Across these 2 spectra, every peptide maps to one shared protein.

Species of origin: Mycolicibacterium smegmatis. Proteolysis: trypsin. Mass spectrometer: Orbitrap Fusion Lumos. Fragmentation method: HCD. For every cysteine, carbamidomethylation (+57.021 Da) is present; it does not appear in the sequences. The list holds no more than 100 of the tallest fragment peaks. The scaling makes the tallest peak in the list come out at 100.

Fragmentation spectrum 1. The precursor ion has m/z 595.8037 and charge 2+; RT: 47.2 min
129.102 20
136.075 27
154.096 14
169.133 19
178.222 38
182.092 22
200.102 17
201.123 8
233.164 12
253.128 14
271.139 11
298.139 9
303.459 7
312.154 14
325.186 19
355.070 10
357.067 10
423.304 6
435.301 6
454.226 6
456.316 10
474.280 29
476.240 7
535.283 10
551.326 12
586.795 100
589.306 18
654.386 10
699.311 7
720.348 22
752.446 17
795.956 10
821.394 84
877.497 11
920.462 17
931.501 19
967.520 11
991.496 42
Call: QAAVTMDWLR
Match probability: 0.99
Fragment ions:
586.795,prec-H2O^2
821.394,y(6)
991.496,y(8)
474.280,y(3)
720.348,y(5)
182.092,b(2)-H2O
589.306,y(4)
200.102,b(2)
920.462,y(7)
253.128,b(3)-H2O
271.139,b(3)
201.123,internal-VT
699.311,b(7)-H2O
454.226,b(5)-NH3

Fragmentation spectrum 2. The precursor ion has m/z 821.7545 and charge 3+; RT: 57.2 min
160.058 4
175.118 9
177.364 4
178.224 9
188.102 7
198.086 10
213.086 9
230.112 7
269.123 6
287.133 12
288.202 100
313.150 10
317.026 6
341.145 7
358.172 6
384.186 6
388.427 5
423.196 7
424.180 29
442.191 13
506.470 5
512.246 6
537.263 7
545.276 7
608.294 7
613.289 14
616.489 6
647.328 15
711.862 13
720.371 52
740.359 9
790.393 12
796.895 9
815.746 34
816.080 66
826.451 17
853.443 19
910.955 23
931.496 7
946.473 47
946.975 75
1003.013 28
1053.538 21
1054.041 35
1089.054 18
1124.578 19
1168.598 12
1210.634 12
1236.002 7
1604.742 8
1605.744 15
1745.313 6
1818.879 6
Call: QSAATIADLLADQELSRYNDIR
Match probability: 0.99
Fragment ions:
288.202,y(2)
946.975,y(16)^2 13C
816.080,prec-NH3^3
946.473,y(16)^2
1054.041,y(18)^2 13C
815.746,prec-H2O^3
1003.013,y(17)^2
910.955,y(15)^2
1053.538,y(18)^2
853.443,y(14)^2
1124.578,y(20)^2
1089.054,y(19)^2
647.328,y(10)^2
442.191,b(5)-NH3
287.133,b(3)
198.086,b(2)-H2O
175.118,y(1)
740.359,y(12)^2
796.895,y(13)^2
188.102,a(2)
230.112,internal-SAA
341.145,b(4)-NH3
358.172,b(4)
269.123,b(3)-H2O

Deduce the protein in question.
CobQ/CobB/MinD/ParA nucleotide binding domain-containing protein (MSMEG_0067, A0QNJ7).

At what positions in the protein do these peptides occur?
QSAATIADLLADQELSRYNDIR (276-297), QAAVTMDWLR (377-386).

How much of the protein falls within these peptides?
Out of 474 residues, 32; that is 7%.